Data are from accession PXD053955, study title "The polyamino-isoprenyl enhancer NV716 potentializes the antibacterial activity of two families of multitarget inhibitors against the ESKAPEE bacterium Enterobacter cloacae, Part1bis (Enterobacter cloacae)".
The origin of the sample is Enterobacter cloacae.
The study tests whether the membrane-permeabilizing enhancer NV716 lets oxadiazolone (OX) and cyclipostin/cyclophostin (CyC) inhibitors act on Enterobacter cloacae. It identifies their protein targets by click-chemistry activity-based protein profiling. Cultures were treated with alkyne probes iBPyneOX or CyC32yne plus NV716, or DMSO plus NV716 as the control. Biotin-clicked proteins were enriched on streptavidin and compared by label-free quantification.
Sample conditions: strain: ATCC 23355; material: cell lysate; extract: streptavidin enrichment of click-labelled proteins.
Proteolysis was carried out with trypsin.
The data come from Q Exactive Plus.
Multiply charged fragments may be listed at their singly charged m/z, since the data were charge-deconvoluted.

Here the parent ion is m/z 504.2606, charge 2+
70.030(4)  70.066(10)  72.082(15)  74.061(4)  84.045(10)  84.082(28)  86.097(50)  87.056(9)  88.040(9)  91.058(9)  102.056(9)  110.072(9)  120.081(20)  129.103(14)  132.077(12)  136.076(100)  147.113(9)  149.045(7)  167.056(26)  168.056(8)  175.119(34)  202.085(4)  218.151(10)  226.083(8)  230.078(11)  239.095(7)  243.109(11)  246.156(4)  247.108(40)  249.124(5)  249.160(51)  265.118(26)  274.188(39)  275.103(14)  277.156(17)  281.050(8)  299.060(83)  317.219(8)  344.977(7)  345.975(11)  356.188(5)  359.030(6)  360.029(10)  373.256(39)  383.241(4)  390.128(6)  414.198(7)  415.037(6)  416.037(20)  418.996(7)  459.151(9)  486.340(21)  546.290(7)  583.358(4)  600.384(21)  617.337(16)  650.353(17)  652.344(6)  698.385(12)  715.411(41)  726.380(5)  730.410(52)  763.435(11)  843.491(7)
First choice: EYDNLVVR [0.99]
Modified residues: none | Elemental formula: C44H70N12O15 | Calculated monoisotopic mass: 1006.5084 Da | Error: -1.7 ppm | Explained intensity: 42% | Bond coverage: 6 of 7 | Precursor neutral mass: 1006.507 Da | Residues the ladder does not order: E1-Y2
Explained peaks: immonium V = 72.082, immonium E-H2O = 84.045, immonium L/I = 86.097, immonium N = 87.056, immonium D = 88.040, a1 = 102.056, immonium Y = 136.076, y1 = 175.119, a2 = 265.118, y2 = 274.188, b2-H2O = 275.103, y3 = 373.256, b3-H2O = 390.128, y4 = 486.340, y5-NH3 = 583.358, y5 = 600.384, y6-NH3 = 698.385, y6 = 715.411